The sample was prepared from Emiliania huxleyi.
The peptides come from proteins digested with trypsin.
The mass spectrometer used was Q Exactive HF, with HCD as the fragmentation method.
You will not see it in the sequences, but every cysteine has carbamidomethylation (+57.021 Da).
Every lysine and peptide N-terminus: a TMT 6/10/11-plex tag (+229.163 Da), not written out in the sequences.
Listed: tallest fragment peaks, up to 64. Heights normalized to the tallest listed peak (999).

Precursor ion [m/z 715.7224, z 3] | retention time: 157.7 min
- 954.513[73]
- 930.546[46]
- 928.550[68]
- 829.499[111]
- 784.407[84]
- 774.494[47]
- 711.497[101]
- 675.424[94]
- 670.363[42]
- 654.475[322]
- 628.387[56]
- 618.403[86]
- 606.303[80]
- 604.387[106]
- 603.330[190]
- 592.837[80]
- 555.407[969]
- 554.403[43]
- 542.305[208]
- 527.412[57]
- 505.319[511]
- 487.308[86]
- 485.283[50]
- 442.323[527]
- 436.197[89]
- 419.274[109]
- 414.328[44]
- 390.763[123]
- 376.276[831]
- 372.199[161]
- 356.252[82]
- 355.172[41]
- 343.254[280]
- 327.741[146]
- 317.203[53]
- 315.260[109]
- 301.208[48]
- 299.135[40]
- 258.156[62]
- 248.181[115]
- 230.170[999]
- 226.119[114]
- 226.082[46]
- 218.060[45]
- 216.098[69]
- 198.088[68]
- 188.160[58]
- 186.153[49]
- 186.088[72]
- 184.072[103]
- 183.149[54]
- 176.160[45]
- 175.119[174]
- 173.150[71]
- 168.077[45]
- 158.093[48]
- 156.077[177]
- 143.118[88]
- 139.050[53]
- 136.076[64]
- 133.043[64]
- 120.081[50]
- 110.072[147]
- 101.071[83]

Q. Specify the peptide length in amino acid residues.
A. It has 18 residues.

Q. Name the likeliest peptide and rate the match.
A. IVIVGCGAQGLNQGLNM(+15.99)R (0.99)

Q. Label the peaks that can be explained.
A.
101.071,Imm-Q
133.043,Imm-C(cam)
158.093,y1-NH3
175.119,y1
230.170,cleaved tag
258.156,y2-CH4SO
315.260,a1
343.254,b1
372.199,y3-CH4SO
414.328,a2
436.197,y3
442.323,b2
485.283,y4-CH4SO
527.412,a3
542.305,y5-CH4SO
555.407,b3
606.303,y5
654.475,b4
670.363,y6-CH4SO
711.497,b5
784.407,y7-CH4SO
928.550,b7
954.513,y9-CH4SO

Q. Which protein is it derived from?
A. Acetohydroxy-acid reductoisomerase (EHUX00137_LOCUS45838, A0A7S3X672), residues 61 to 78; it is shared, with other genes numbering 3.

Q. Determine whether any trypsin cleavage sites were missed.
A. Zero.

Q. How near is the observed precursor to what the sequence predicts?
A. Error +2.6 ppm vs. calculated m/z 715.7205.

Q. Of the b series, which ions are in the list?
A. b1, b2, b3, b4, b5 and b7.